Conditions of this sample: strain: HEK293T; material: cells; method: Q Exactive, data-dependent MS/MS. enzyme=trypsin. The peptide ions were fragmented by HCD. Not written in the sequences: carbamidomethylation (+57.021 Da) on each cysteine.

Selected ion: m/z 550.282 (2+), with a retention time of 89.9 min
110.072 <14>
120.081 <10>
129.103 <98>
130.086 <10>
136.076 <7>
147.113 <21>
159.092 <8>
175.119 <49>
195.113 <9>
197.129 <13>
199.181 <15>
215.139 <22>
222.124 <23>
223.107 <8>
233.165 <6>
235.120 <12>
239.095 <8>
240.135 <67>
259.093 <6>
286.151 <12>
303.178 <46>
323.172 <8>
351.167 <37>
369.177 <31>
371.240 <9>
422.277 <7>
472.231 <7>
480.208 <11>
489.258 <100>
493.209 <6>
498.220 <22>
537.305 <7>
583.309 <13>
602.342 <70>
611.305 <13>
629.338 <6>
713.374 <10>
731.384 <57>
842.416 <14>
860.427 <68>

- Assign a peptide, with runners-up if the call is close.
  (pyro)-QKEELWQR
Estimated probability: 99%
Alternatives: none

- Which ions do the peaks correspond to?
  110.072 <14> ?
120.081 <10> ?
129.103 <98> ?
130.086 <10> ?
136.076 <7> ?
147.113 <21> ?
159.092 <8> W immonium
175.119 <49> y(1)
195.113 <9> ?
197.129 <13> ?
199.181 <15> ?
215.139 <22> ?
222.124 <23> b(2)-H2O
223.107 <8> b(2)-NH3
233.165 <6> ?
235.120 <12> ?
239.095 <8> ?
240.135 <67> b(2)
259.093 <6> int EE
286.151 <12> y(2)-NH3
303.178 <46> y(2)
323.172 <8> ?
351.167 <37> b(3)-H2O
369.177 <31> b(3)
371.240 <9> ?
422.277 <7> ?
472.231 <7> y(3)-NH3
480.208 <11> b(4)-H2O
489.258 <100> y(3)
493.209 <6> ?
498.220 <22> b(4)
537.305 <7> ?
583.309 <13> a(5)
602.342 <70> y(4)
611.305 <13> b(5)
629.338 <6> ?
713.374 <10> y(5)-H2O
731.384 <57> y(5)
842.416 <14> y(6)-H2O
860.427 <68> y(6)

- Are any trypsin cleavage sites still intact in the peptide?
  After K2; 1 in total.

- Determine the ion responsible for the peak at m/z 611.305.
  The peak at m/z 611.305 belongs to b(5), i.e. the first 5 residues (QKEEL), charge 1+.

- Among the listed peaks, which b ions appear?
  b2, b3, b4 and b5.